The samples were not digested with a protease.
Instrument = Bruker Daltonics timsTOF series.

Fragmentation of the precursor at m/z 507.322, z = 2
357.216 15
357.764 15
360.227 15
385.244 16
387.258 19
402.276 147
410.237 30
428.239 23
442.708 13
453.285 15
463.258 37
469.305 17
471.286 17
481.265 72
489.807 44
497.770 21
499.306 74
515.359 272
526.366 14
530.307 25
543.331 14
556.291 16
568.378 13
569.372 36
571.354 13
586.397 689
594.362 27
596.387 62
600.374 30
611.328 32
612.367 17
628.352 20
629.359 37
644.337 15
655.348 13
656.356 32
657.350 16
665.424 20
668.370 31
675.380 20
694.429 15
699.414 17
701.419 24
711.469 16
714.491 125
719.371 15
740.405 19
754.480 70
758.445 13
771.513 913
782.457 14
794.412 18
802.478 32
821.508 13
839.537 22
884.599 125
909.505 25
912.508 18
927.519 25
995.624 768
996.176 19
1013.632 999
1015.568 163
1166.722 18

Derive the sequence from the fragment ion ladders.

Charge 2+ and m/z 507.322 put the neutral mass of the precursor at 1012.629 Da.

Beginning at water plus a proton (19.018), read the y ions from the C-terminus:
y(n) 402.276: +383.258 = a gap, not read here
y(n) 515.359: +113.083 = L/I
y(n) 586.397: +71.038 = A
y(n) 714.491: +128.094 = K
y(n) 771.513: +57.022 = G
y(n) 884.599: +113.086 = L/I
Delta (MH+ - last y): 129.04 = E

Start at 1.007 (a proton) and follow the b series from the N-terminus:
b(n) 428.239: +427.232 = a gap, not read here
b(n) 612.367: +184.128 = a mass that would fit A + L/I
b(n) 839.537: +227.170 = a mass that would fit K + V
Between the last b ion and the whole peptide (MH+ - H2O): 156.09 = R

These singly charged ions give only part of the sequence: ELGKAL(227.170 Da)R. Each L may be isoleucine.

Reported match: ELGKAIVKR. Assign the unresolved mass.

VK weighs 227.163, for the gap of 227.170.
Peptide mass: 1012.639 Da (calculated).

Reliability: 99%
Fragment ions: y3+ 402.28 | y4+ 515.36 | y5+ 586.40 | y6+ 714.49 | y7+ 771.51 | y8+ 884.60 | b4+ 428.24 | b6+ 612.37 | b8+ 839.54 | y3-NH3+ 385.24 | y5-NH3+ 569.37 | y7-NH3+ 754.48 | b4-H2O+ 410.24 | b5-H2O+ 481.27 | b6-H2O+ 594.36 | b7-NH3+ 694.43 | b8-H2O+ 821.51 | parent+ 1013.63